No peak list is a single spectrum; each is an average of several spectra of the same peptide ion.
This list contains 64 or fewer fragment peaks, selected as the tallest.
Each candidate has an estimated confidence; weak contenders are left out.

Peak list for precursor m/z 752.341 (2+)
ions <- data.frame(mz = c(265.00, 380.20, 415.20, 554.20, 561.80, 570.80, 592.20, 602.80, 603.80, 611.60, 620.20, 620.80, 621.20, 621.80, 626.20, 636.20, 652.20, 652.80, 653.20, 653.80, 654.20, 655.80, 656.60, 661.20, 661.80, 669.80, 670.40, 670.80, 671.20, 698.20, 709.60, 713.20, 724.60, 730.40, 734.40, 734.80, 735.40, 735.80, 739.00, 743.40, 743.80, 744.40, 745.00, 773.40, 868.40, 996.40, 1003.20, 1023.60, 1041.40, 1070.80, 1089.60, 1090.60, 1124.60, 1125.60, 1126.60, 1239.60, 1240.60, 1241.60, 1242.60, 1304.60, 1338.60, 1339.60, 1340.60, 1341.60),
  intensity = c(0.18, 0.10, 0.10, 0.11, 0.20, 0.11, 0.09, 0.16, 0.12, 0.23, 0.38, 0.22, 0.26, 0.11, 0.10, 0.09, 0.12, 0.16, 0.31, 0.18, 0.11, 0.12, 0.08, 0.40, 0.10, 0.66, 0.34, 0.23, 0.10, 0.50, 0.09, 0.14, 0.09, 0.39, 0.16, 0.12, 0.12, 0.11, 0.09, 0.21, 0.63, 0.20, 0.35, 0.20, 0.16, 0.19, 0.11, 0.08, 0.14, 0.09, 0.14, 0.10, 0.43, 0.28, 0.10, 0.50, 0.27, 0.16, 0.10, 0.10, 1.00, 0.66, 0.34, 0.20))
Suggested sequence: VVSESTQHQQDVM[Oxidation]
ID confidence: confident, 99%
Also possible: none
Molecular formula: C60H98N18O25S
Bond coverage: 8 of 12
Annotated peaks: 265.00 = y2, 380.20 = y3, 636.20 = y5, 773.40 = y6, 1089.60 = y9, 653.20 = y11++, 415.20 = b4, 868.40 = b8, 996.40 = b9, 1124.60 = b10, 1239.60 = b11, 1338.60 = b12, 669.80 = b12++, 743.80 = precursor-H2O++, 1090.60 = y9 13C, 1125.60 = b10 13C, 1240.60 = b11 13C, 1339.60 = b12 13C

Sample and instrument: The sample analysed here came from Danio rerio. For these spectra the fragmentation method was CID. MS2 resolution: low (0.5 m/z tolerance).